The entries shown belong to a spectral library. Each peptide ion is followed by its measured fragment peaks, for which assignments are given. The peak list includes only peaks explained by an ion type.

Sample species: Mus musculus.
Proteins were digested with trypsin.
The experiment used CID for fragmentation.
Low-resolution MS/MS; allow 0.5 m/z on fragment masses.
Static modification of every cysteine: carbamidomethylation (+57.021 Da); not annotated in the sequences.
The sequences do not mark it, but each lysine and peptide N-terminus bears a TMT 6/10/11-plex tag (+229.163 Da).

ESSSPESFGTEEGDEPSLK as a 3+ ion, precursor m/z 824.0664
{337.35, 18} = y4^2; {376.25, 19} = y1; {487.90, 4} = y7^2;
{489.29, 7} = y2; {552.38, 5} = y8^2; {576.31, 4} = y3;
{610.70, 3} = b10-H2O^2; {620.19, 24} = b4; {673.31, 100} = y4;
{674.30, 16} = y4 iso1; {684.13, 4} = b11^2; {695.98, 4} = y11^2;
{748.91, 14} = b12^2; {769.24, 5} = y12^2; {777.23, 9} = b13^2;
{802.34, 14} = y5; {803.77, 11} = y13-H2O^2; {818.00, 4} = p-H2O^3;
{834.67, 3} = b14^2; {846.38, 14} = b6; {890.35, 29} = b15-H2O^2;
{899.47, 72} = b15^2; {933.31, 8} = b7; {934.29, 3} = b7 iso1;
{974.41, 13} = y7; {991.53, 5} = b17^2; {1038.73, 13} = b18-H2O^2;
{1062.34, 4} = b8-H2O; {1080.29, 23} = b8; {1081.40, 7} = b8 iso1;
{1103.40, 7} = y8; {1137.54, 4} = b9; {1238.34, 5} = b10;
{1367.50, 9} = b11; {1797.56, 11} = b15; {1798.60, 7} = b15 iso1
Chance of being right: 99%

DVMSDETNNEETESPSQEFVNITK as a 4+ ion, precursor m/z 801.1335
{376.34, 25} = y1; {377.37, 5} = y1 iso1; {477.38, 100} = y2;
{478.39, 24} = y2 iso1; {575.33, 7} = b3; {590.37, 9} = y3;
{696.43, 26} = y10^2; {704.38, 19} = y4; {705.34, 9} = y4 iso1;
{740.32, 75} = y11^2; {777.29, 5} = b5; {853.50, 41} = b13-H2O^2;
{862.83, 34} = b13^2; {897.04, 8} = b14-H2O^2; {906.43, 58} = b6;
{919.95, 26} = y14^2; {1007.33, 5} = b7; {1103.46, 4} = b8-H2O;
{1121.36, 4} = b8; {1126.67, 4} = b18^2; {1249.77, 5} = b20^2
Chance of being right: 99%